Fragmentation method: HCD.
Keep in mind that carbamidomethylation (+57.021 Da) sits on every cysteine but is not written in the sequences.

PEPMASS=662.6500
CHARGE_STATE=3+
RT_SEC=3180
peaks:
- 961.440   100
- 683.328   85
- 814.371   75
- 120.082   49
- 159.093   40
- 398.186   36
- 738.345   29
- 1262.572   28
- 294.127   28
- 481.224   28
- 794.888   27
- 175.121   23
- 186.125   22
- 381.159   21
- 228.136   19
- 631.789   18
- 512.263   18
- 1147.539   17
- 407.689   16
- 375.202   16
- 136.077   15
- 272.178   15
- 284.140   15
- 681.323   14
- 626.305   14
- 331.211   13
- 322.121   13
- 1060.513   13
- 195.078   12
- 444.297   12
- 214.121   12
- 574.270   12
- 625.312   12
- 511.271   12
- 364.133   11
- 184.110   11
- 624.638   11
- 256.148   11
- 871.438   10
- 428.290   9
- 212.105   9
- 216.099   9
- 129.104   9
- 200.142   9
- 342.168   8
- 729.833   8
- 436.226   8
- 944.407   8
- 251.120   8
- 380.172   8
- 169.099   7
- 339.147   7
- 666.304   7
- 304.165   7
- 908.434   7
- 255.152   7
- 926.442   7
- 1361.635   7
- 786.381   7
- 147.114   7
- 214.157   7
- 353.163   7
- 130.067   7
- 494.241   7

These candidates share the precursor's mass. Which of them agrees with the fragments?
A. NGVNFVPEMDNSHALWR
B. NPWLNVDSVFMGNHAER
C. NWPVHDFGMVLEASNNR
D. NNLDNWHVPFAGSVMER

B, namely NPWLNVDSVFMGNHAER. The counts of b and y ions that match are 1 for A, 25 for B, 3 for C and 3 for D.

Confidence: high, 99%
Peak identities: y1 175.121 | y2 304.165 | y3 375.202 | y4 512.263 | y5 626.305 | y6 683.328 | y6²⁺ 342.168 | y7 814.371 | y7²⁺ 407.689 | y8 961.440 | y8²⁺ 481.224 | y9 1060.513 | y10 1147.539 | y10²⁺ 574.270 | y11 1262.572 | y11²⁺ 631.789 | y12 1361.635 | y12²⁺ 681.323 | y13²⁺ 738.345 | y14²⁺ 794.888 | y16³⁺ 624.638 | b2 212.105 | b3 398.186 | b4 511.271 | b5 625.312 | b8 926.442 | y6-NH3 666.304 | y8-NH3 944.407 | y13-NH3²⁺ 729.833 | y14-NH3²⁺ 786.381 | b2-NH3 195.078 | b3-H2O 380.172 | b3-NH3 381.159 | b4-NH3 494.241 | b8-H2O 908.434 | a2 184.110 | NV-CO internal 186.125 | LN-CO internal 200.142 | NV internal 214.121 | LN internal 228.136 | PW-CO internal 256.148 | PW internal 284.140 | imm F 120.082 | imm W 159.093